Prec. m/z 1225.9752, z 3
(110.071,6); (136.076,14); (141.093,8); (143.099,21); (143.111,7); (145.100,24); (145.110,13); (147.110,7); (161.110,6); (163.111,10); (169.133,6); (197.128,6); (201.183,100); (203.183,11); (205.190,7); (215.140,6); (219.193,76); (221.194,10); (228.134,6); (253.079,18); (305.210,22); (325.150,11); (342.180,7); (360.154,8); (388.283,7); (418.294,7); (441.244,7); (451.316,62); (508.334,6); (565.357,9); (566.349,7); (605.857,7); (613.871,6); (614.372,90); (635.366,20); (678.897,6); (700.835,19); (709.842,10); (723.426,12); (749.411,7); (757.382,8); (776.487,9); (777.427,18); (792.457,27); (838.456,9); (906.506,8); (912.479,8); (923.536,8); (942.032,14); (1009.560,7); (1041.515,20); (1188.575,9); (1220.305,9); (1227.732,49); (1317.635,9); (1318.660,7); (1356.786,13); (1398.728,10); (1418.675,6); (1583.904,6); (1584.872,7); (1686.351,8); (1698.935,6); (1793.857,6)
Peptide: K(itraq8)SDNYEFETLFDALDNIEPPTRPLDK(itraq8) (firm)
Formula: C151[13C]14H255N39[15N]2O53; Calculated mass: 3674.8929 Da; Precursor mass error: +2.9 ppm; Bonds covered: 16 of 25; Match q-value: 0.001; Species: Penaeus vannamei; Precursor neutral mass: 3674.904 Da; Residues the ladder does not order: K1-D3, L10-D12, N16-I17, P19-R22, P23-L24
Ion assignments:
136.076: imm Y
197.128: internal-TL-H2O
215.140: internal-TL
228.134: internal-NI
451.316: y1
566.349: y2
605.857: y8-NH3^2+
614.372: y8^2+
635.366: b3
678.897: y9^2+
700.835: b9-H2O^2+
709.842: b9^2+
749.411: b4
757.382: b10-H2O^2+
776.487: y4
792.457: y11^2+
906.506: y13^2+
912.479: b5
942.032: y14^2+
1041.515: b6
1188.575: b7
1220.305: precursor-NH3^3+
1227.732: y8
1317.635: b8
1356.786: y9
1418.675: b9
1583.904: y11
1698.935: y12
1793.857: b12

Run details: Sample origin: Penaeus vannamei. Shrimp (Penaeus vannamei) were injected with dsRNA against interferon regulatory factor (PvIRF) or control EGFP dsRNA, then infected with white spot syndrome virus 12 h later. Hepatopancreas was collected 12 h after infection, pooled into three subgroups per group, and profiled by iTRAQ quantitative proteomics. The sample: material: hepatopancreas; treatment: white spot syndrome virus infection; time: 12 h post infection. Proteolytic enzyme: trypsin. The mass spectrometer used for acquisition was Q Exactive HF.